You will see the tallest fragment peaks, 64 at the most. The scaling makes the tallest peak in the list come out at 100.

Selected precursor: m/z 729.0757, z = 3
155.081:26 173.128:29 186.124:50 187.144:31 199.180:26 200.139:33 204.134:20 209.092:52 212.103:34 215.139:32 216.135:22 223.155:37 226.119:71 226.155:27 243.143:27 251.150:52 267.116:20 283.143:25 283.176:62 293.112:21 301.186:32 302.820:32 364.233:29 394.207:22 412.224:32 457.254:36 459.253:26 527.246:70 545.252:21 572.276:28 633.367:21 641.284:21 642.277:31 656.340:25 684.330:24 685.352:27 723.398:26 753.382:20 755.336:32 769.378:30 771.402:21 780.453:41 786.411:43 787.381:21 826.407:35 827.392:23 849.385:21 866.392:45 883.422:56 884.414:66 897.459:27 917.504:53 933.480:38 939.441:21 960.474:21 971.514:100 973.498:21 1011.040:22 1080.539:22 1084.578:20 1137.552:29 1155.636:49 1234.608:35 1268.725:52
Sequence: SILRDALSDLALHFLNKMK
ID confidence: probable, 90%
Also possible: none in contention
Elemental formula: C98H165N27O27S
Precursor error: -1.7 ppm
Intensity explained: 20%
Bond coverage: 6 of 18
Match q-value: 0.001
Protein match: T-complex protein 1 subunit delta (Cct4, P80315)
Protein positions: 303-321
Taxon: Mus musculus
Residues whose order the peaks leave open: S1-D9, L15-K19
Peak identities:
| m/z | ion |
|---|---|
| 173.128 | a2 |
| 459.253 | y7 2+ |
| 633.367 | y5 |
| 723.398 | precursor-NH3 3+ |
| 780.453 | y6 |
| 917.504 | y7 |
| 971.514 | b9 |
| 1011.040 | b18-H2O 2+ |
| 1084.578 | b10 |
| 1155.636 | b11 |
| 1268.725 | b12 |

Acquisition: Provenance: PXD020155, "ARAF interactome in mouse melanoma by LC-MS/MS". Sample organism: Mus musculus. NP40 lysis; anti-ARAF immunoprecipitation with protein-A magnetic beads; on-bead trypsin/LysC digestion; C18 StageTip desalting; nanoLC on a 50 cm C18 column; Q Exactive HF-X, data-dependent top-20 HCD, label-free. Recorded for this sample: strain: NRAS-mutated mouse melanoma cells; material: cultured melanoma cells; medium: HAM F-12 with 10% fetal bovine serum; extract: anti-ARAF immunoprecipitation, on-bead tryptic digest. The protease used was trypsin. Mass spectrometer Q Exactive HF-X, fragmentation HCD.